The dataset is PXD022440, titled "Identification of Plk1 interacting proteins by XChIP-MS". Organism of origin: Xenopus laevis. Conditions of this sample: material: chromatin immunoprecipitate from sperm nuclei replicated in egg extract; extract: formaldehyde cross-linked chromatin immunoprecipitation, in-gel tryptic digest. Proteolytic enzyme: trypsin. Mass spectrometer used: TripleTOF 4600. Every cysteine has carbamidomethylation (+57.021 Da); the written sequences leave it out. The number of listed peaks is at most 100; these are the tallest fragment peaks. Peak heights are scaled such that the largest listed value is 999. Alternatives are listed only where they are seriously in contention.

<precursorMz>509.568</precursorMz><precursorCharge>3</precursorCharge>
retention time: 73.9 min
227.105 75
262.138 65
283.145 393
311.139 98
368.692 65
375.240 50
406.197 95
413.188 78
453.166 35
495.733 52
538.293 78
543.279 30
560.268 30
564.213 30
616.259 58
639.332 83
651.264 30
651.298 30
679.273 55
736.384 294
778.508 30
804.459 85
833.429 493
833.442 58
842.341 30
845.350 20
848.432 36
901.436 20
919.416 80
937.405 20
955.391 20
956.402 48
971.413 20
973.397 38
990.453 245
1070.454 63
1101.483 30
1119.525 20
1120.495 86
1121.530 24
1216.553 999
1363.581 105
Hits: {"YFPEADEHYLDK": "90%"}
PTMs: none
Monoisotopic mass: 1525.6725 Da
Explained intensity: 51%
Bonds covered: 5 of 11
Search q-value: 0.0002
Neutral mass: 1525.682 Da
Residues the ladder does not order: Y1-F2, P3-E4, D6-H8, Y9-L10, D11-K12
Fragment assignments:
y2: 262.138
y4: 538.293
y7: 919.416
y8: 990.453
y8++: 495.733
y10: 1216.553
b2: 311.139
y9-H2O: 1101.483
a2: 283.145
internal PE: 227.105
internal PEADEH: 679.273